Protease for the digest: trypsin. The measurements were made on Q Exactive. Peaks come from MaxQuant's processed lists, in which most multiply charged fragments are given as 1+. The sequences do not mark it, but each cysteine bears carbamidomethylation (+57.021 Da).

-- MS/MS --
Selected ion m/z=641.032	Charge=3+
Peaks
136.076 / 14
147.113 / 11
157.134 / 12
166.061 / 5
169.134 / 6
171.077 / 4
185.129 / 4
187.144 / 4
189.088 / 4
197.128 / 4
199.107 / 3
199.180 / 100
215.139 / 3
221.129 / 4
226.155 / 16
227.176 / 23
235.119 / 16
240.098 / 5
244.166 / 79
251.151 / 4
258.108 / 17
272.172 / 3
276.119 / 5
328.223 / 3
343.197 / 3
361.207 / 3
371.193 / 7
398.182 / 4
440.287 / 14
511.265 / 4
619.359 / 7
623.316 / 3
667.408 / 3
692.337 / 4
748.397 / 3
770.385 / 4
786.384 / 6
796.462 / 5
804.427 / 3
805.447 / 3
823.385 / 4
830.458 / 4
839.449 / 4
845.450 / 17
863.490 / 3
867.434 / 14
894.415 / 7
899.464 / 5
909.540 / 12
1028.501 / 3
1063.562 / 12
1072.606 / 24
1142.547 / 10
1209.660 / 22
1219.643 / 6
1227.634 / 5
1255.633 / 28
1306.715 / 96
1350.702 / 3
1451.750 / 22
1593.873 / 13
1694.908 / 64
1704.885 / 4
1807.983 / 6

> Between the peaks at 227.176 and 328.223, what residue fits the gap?
It works out to 101.047, which fits threonine (T) (residue mass 101.048).

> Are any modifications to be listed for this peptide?
None to report.

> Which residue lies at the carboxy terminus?
Lysine (K).

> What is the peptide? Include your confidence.
1. LITSSLPHYLENLPVPK (0.99)

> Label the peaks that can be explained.
a2: 199.180
y11: 1306.715
y2: 244.166
y15: 1694.908
y9: 1072.606
b2: 227.176
y10: 1209.660
internal-TSS-H2O: 258.108
y2-H2O: 226.155
internal-PH: 235.119
Imm-Y: 136.076
y4: 440.287
y14: 1593.873
y8: 909.540
y1: 147.113
internal-PV-CO: 169.134
y16: 1807.983
y7: 796.462
internal-TSS: 276.119
internal-TS-H2O: 171.077
b15-H2O^2: 830.458
internal-TS: 189.088
internal-PV: 197.128
internal-IT-CO: 187.144
internal-LPHY: 511.265
internal-PHY: 398.182
y6: 667.408
internal-IT: 215.139
b12-H2O: 1350.702
b3: 328.223

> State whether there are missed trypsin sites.
Missed sites: 0.

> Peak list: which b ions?
b2 and b3.